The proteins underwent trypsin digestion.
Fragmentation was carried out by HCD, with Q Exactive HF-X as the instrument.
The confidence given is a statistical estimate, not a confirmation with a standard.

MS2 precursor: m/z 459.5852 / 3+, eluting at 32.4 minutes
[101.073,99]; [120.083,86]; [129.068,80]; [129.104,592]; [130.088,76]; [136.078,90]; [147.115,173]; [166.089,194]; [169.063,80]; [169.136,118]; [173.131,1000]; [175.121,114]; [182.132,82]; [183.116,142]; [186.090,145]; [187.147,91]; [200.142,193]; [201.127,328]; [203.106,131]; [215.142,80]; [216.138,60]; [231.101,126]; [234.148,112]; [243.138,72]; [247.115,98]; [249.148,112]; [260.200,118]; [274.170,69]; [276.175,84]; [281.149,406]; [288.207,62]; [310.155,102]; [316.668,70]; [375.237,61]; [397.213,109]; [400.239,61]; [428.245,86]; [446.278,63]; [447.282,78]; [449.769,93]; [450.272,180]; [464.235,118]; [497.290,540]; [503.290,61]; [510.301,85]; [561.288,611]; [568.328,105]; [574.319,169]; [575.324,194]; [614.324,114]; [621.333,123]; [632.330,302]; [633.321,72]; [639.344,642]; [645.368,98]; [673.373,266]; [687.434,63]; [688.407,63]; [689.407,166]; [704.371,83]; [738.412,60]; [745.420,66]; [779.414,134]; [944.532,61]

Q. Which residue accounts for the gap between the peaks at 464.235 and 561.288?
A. With a residue mass of 97.053, proline (P) matches the gap of 97.053.

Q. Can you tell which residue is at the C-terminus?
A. Arginine (R)

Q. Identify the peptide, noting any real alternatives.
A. SKDITSIAPAM(ox)AR
P(correct): 99%

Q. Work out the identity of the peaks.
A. 166.089 b3^2+; 175.121 y1; 216.138 b2; 249.148 y5-CH4SO^2+; 281.149 y5^2+; 316.668 b6^2+; 400.239 y4-CH4SO; 464.235 y4; 497.290 y5-CH4SO; 561.288 y5; 568.328 y6-CH4SO; 614.324 b6-H2O; 632.330 b6; 745.420 b7

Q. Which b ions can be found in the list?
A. b2, b3, b6 and b7.

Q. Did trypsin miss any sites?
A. Missed after K2; count 1.

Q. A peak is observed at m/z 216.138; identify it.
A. The ion observed at m/z 216.138 is b2. It represents the first 2 residues (SK), charge 1+.

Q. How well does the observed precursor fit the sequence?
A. That is an error of +15.1 ppm, since the calculated m/z is 459.5783.